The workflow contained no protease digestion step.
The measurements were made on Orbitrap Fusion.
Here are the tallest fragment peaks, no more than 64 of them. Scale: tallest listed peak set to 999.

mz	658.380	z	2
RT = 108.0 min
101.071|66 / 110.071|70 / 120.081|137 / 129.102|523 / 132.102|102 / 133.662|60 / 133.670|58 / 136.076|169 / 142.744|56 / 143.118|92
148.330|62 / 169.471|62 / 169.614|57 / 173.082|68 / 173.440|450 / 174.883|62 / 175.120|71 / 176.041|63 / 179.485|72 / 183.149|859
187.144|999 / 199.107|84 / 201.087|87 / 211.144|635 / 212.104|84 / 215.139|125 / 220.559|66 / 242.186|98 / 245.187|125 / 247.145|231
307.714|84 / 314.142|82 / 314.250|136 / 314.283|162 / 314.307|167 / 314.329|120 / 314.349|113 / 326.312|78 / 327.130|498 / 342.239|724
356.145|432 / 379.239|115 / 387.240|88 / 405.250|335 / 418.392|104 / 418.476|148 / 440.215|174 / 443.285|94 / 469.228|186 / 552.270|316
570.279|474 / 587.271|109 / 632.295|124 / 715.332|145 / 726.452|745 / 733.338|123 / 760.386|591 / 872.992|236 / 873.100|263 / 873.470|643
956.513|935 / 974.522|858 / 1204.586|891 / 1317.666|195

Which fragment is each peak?
132.102,y1
136.076,Imm-Y
242.186,b2
245.187,y2
342.239,y3
356.145,int PEE
387.240,b3-H2O
405.250,b3
443.285,y4
469.228,int PEEI
570.279,int PEEIT
760.386,b6
873.470,b7
956.513,b8-H2O
974.522,b8

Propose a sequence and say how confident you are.
KIYPEEITPLL (confidence 99%)

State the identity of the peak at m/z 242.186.
The peak at m/z 242.186 is assigned to b2, which represents the first 2 residues (KI), charge 1+.

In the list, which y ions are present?
y1, y2, y3 and y4.

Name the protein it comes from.
Ral GTPase-activating protein subunit alpha-2 (RALGAPA2, Q2PPJ7), residues 185 to 195.